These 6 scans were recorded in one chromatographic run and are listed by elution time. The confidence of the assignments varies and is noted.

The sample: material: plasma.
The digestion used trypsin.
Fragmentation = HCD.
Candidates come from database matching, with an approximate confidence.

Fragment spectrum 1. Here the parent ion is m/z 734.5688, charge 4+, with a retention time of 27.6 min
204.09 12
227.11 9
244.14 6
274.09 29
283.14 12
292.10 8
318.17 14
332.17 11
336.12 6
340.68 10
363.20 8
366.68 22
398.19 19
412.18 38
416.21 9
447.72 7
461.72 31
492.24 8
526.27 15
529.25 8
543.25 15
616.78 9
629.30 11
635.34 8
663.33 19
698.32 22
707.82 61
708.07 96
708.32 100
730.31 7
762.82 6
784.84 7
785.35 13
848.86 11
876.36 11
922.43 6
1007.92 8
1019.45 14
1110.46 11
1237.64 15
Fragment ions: none
Suggested sequence: unassigned
Precursor neutral mass: 2934.246 Da

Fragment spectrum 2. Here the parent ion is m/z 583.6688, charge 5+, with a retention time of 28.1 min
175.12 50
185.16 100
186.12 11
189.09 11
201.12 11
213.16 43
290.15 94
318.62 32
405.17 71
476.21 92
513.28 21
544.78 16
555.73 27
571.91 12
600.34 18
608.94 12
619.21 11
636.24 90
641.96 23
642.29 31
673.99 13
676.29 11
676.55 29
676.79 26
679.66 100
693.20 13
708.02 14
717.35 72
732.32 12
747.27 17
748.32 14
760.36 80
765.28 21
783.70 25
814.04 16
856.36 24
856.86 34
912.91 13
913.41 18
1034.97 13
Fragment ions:
175.12,y1+ +R
290.15,y2+ +D
405.17,y3+ +D
476.21,y4+ +A
636.24,y5+ +C[Carbamidomethyl]
318.62,y5++
765.28,y6+ +E
213.16,b2+ +LV
641.96,b16+++
679.66,b17+++ +L
717.35,b18+++ +L
760.36,b19+++ +E
619.21,y5-NH3+
747.27,y6-H2O+
185.16,a2+
201.12,int. VT
642.29,b16+++ M+1
Suggested sequence: LVTDLTKVHTEC[Carbamidomethyl]C[Carbamidomethyl]H[Carbamidomethyl]GDLLEC[Carbamidomethyl]ADDR 10%; LVTDLTKVH[Carbamidomethyl]TEC[Carbamidomethyl]C[Carbamidomethyl]HGDLLEC[Carbamidomethyl]ADDR 10%; LVTDLTK[Carbamidomethyl]VHTEC[Carbamidomethyl]C[Carbamidomethyl]HGDLLEC[Carbamidomethyl]ADDR 10%; something else 70%
Too few site-determining ions to place the modification firmly.
Precursor neutral mass: 2913.308 Da

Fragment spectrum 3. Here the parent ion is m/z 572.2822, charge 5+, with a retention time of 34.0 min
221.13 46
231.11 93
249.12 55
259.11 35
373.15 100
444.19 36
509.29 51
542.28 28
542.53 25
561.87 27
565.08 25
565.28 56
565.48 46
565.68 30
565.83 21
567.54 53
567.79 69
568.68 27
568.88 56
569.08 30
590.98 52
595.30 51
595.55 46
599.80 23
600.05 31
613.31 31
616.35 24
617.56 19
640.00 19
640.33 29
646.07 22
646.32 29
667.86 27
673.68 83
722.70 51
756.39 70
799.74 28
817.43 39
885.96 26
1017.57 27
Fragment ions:
1017.57,y8+
509.29,y8++
565.83,y9++ +L
616.35,y10++ +T
667.86,y11++ +C
817.43,y14++ +ADI
885.96,y15++ +H
590.98,y15+++
640.00,y16+++ +F
673.68,y17+++ +T
722.70,y18+++ +F
756.39,y19+++ +T
259.11,b2-H2O+
373.15,b3-H2O+
444.19,b4-H2O+
249.12,a2+
568.68,parent-H2O^5
568.88,parent-NH3^5
569.08,parent-NH3^5 M+1
640.33,y16+++ M+1
Suggested sequence: EFNAETFTFHADICTLSEKERQIK 90%
Monoisotopic mass: 2856.3752 Da
Precursor neutral mass: 2856.375 Da

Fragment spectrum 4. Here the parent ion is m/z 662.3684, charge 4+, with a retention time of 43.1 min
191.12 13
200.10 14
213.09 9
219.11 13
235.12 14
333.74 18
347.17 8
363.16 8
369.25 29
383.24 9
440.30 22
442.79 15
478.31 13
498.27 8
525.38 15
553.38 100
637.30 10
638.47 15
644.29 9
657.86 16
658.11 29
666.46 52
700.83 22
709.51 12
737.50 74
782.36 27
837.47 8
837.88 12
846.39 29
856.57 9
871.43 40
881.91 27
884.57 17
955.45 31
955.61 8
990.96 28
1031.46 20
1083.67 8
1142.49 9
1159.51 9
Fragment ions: none
Suggested sequence: no peptide assigned
Precursor neutral mass: 2645.444 Da

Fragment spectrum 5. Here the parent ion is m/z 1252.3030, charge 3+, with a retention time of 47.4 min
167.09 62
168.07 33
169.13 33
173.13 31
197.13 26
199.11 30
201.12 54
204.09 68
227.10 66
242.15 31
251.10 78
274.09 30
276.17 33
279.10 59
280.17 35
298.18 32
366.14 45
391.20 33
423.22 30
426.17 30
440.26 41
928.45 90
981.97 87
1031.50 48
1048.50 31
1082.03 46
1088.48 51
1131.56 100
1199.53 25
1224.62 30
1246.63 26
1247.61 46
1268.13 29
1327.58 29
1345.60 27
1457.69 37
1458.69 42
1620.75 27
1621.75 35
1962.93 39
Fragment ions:
440.26,y3+ +H[Carbamidomethyl]VK
928.45,y7+
1088.48,y8+ +C[Carbamidomethyl]
1457.69,y11+ +LQQ
1620.75,y12+ +Y
276.17,b2+ +FK
391.20,b3+ +D
1327.58,y10-NH3+
1246.63,parent-NH3+++
1458.69,y11+ M+1
1621.75,y12+ M+1
Suggested sequence: FKDLGEENFKALVLIAFAQYLQQC[Carbamidomethyl]PFEDH[Carbamidomethyl]VK 35%; something else 65%
Precursor neutral mass: 3753.887 Da

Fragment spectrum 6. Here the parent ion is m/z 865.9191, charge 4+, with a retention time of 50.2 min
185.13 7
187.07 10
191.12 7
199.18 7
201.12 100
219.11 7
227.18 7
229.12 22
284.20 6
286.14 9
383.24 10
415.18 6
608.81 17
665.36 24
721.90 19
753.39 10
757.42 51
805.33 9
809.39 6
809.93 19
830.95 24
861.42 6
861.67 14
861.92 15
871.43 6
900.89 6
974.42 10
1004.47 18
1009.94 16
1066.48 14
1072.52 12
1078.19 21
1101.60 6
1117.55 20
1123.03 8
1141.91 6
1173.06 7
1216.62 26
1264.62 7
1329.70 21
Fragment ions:
383.24,y3+ +HVK
900.89,y14++
974.42,y15++ +F
1009.94,y16++ +A
1066.48,y17++ +I
1123.03,y18++ +L
1264.62,y21++ +ALV
1078.19,y27+++
229.12,b2+ +DL
286.14,b3+ +G
415.18,b4+ +E
805.33,b7+ +ENF
1004.47,b9+ +KA
1117.55,b10+ +L
1216.62,b11+ +V
608.81,b11++
1329.70,b12+ +L
665.36,b12++
721.90,b13++ +I
757.42,b14++ +A
830.95,b15++ +F
201.12,a2+
861.42,parent-H2O++++
861.67,parent-NH3++++
185.13,int. AL
187.07,int. GE
191.12,int. AF-CO
199.18,int. LI-CO
219.11,int. AF
227.18,int. LI
284.20,int. ALV
861.92,parent-NH3++++ M+1
Suggested sequence: DLGEENFKALVLIAFAQYLQQC[Carbamidomethyl]PFEDHVK plus a calcium ion in place of two protons (+37.947 Da), site not determined 90%
Precursor neutral mass: 3459.647 Da